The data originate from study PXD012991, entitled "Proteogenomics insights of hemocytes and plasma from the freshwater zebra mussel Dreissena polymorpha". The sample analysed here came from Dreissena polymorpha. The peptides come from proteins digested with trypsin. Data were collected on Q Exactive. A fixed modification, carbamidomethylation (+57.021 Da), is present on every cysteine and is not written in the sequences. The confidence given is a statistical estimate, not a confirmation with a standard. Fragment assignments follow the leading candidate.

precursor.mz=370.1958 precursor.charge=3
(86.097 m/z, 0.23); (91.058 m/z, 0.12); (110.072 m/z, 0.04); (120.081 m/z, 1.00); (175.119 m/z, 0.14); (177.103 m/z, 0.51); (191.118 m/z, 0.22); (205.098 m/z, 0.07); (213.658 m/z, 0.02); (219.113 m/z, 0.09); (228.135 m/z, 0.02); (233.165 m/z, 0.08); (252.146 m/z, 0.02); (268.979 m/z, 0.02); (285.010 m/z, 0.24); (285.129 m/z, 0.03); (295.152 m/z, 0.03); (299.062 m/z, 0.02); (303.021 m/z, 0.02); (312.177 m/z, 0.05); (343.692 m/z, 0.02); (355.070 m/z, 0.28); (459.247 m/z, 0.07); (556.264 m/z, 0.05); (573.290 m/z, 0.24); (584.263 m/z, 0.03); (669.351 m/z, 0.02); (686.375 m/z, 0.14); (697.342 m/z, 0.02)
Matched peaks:
86.097 immonium L/I
110.072 immonium H
120.081 immonium F
175.119 y1
177.103 a2
191.118 int FA-CO
205.098 b2
219.113 int FA
228.135 int IN
295.152 y2-NH3
312.177 y2
343.692 y5²⁺
459.247 y3
556.264 y4-NH3
573.290 y4
669.351 y5-NH3
686.375 y5
Matches:
1) GFAFINFHR [firm]
Mods: none | Monoisotopic mass: 1107.5614 Da | Mass error: +3.8 ppm | Share of listed intensity explained: 77% | Protein: Eukaryotic translation initiation factor 3 subunit G (DPMN_152219, A0A9D4J7Q0) | Organism: Dreissena polymorpha | Observed mass: 1107.566 Da | Order not shown by the fragments: G1-F2, A3-F4